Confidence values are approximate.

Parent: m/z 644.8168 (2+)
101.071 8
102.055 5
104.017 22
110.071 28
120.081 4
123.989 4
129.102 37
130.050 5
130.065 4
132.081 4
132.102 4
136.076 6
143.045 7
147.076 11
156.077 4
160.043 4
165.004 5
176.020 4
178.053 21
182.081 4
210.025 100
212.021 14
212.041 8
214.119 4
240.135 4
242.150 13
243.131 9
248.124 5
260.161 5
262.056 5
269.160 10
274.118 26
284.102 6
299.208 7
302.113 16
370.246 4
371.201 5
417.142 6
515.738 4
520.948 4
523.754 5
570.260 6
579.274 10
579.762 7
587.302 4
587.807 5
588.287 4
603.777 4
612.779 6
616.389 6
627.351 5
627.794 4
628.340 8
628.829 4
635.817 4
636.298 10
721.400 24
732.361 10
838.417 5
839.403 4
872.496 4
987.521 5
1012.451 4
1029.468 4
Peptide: DWDNKQNKQL
Match probability: 99%
Precursor error: -1.3 ppm; Cleavages seen: 5 of 9; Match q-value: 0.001; Protein match: Synaptotagmin-like protein 2 (SYTL2, Q9HCH5); Measured neutral mass: 1287.619 Da; Residues whose order the peaks leave open: N4-K8
Annotation: 101.071 Q immonium, 132.102 y1, 242.150 y2-H2O, 243.131 y2-NH3, 260.161 y2, 274.118 a2, 284.102 b2-H2O, 302.113 b2, 370.246 y3-H2O, 371.201 NKQ internal, 417.142 b3, 570.260 b9-H2O 2+, 579.274 b9 2+, 587.302 y9 2+, 587.807 y9 2+ 13C, 635.817 prec-H2O 2+, 636.298 prec-NH3 2+, 872.496 y7, 987.521 y8, 1012.451 b8-NH3, 1029.468 b8

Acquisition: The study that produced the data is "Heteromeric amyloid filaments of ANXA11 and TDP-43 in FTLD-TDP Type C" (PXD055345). Source organism: Homo sapiens. Conditions of this sample: material: prefrontal cortex, sarkosyl-insoluble filament extract; clinical group: FTLD-TDP type C; extract: sarkosyl-insoluble, chymotrypsin digest; fraction: 1. For digestion, chymotrypsin was used. For these measurements the instrument was Q Exactive Plus and fragmentation was done by HCD.